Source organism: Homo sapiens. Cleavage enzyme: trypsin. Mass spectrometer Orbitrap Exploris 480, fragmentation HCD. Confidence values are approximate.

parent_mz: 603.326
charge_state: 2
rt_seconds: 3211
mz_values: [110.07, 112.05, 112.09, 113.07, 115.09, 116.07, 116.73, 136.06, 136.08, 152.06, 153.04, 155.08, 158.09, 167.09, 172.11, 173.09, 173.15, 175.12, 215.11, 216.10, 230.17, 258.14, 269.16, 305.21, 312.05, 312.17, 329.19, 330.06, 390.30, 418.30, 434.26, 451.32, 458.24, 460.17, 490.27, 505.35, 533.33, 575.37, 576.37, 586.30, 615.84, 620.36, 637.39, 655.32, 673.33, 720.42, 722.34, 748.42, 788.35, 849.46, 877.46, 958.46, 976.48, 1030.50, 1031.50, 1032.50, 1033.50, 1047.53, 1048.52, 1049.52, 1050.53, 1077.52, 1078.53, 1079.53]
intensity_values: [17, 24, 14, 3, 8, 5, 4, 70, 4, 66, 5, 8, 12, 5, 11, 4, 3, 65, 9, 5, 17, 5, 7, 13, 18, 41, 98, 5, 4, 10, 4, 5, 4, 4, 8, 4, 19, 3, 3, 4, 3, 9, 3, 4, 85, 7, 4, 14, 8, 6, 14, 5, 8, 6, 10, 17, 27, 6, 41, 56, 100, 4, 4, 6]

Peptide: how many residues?
The peptide has 8 residues.

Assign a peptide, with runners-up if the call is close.
[+304.2071]-LDSQEPGR - near certain, 99%

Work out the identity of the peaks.
112.09 immonium R-NH3, 158.09 y(1)-NH3, 175.12 y(1), 215.11 y(2)-NH3, 305.21 intact tag, 312.17 y(3)-NH3, 329.19 y(3), 390.30 a(1), 418.30 b(1), 458.24 y(4), 460.17 DSQE internal, 533.33 b(2), 586.30 y(5), 620.36 b(3), 655.32 y(6)-H2O, 673.33 y(6), 720.42 a(4), 748.42 b(4), 788.35 y(7), 849.46 a(5), 877.46 b(5)

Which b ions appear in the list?
b1, b2, b3, b4 and b5.

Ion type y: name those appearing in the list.
y1, y3, y4, y5, y6 and y7.

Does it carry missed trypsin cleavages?
Missed cleavages: none.

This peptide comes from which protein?
Uncharacterized protein CXorf38 (CXorf38, Q8TB03), residues 305 to 312.